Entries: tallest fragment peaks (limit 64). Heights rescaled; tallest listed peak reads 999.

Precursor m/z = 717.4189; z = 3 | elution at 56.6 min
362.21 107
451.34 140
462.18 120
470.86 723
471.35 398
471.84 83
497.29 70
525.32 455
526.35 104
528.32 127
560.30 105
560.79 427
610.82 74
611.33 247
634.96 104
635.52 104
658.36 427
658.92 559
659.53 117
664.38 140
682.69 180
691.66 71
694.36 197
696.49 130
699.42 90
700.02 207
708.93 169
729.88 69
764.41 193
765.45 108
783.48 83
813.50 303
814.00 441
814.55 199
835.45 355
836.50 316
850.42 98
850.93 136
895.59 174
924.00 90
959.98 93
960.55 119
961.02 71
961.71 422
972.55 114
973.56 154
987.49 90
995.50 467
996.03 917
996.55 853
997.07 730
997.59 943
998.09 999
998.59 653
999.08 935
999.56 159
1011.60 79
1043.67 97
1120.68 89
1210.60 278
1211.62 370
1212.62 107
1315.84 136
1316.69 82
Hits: {"[TMTpro]-GYPAAAPYDGK[TMTpro]K[TMTpro]": "99%"}
Chemical formula: C81[13C]21H159N17[15N]6O26 | Monoisotopic mass: 2149.2353 Da | Mass error: -0.2 ppm | Intensity explained: 23% | Cleavages seen: 8 of 11 | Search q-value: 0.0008 | Protein match: Peptidase (KY5_7578c, A0A291QM55) | Position in protein: 230-241 | Termini: one end was not made by the enzyme
Peaks accounted for: 362.21: b1 | 451.34: y1 | 470.86: y3²⁺ | 497.29: a2 | 525.32: b2 | 526.35: b2 13C | 528.32: y4²⁺ | 658.36: y6²⁺ | 694.36: y7²⁺ | 729.88: y8²⁺ | 764.41: b5 | 765.45: b5 13C | 813.50: y10²⁺ | 835.45: b6 | 850.93: b11²⁺ | 1210.60: b9 | 1315.84: y6 | 1316.69: y6 13C

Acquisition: Derived from Streptomyces formicae. Recorded for this sample: material: whole-cell biomass; medium: SFM agar; time: 5 days growth. Protein digestion was performed with trypsin. For these measurements the instrument was Orbitrap Eclipse and fragmentation was done by CID. Fragments were measured at unit resolution, so match them within 0.5 m/z.